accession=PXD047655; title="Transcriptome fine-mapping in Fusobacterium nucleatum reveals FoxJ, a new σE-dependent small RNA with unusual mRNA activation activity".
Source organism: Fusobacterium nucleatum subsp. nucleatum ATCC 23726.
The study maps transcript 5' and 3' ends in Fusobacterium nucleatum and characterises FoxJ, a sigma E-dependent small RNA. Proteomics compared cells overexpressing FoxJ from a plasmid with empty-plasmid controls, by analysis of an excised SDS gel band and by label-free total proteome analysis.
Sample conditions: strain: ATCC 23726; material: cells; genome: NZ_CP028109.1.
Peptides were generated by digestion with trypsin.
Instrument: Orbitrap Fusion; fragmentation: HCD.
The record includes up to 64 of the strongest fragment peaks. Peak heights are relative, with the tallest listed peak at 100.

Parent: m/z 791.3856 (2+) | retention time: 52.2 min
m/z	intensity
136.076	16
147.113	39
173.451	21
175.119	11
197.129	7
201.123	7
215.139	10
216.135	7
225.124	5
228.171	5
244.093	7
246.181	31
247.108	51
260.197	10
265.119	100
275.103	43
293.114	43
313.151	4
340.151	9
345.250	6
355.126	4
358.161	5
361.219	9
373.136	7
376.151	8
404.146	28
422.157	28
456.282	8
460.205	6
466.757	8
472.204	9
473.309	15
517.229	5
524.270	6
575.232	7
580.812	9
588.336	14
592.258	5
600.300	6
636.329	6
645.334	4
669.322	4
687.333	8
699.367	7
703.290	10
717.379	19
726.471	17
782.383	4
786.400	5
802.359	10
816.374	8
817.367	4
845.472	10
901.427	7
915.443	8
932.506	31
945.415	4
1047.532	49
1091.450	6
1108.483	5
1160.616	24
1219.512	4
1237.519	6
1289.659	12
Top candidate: EYEIDSKEDQVVK (0.99)
Calculated mass: 1580.7570 Da
Bonds covered: 11 of 12
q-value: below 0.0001
Organism: Fusobacterium nucleatum
Neutral mass: 1580.757 Da
Residues the ladder does not order: E1-Y2
Ions assigned: 136.076 = imm. Y, 147.113 = y1+, 216.135 = int SK, 228.171 = y2-H2O+, 244.093 = int DQ, 246.181 = y2+, 265.119 = a2+, 275.103 = b2-H2O+, 293.114 = b2+, 340.151 = int EID-H2O, 345.250 = y3+, 355.126 = int EDQ-H2O, 358.161 = int EID, 373.136 = int EDQ, 404.146 = b3-H2O+, 422.157 = b3+, 456.282 = y4-NH3+, 460.205 = int DSKE, 466.757 = y8++, 472.204 = int EDQV, 473.309 = y4+, 517.229 = b4-H2O+, 524.270 = y9++, 580.812 = y10++, 588.336 = y5+, 636.329 = y11-H2O++, 645.334 = y11++, 699.367 = y6-H2O+, 717.379 = y6+, 782.383 = p-H2O++, 845.472 = y7+, 932.506 = y8+, 1047.532 = y9+, 1091.450 = b9-H2O+, 1160.616 = y10+, 1219.512 = b10-H2O+, 1237.519 = b10+, 1289.659 = y11+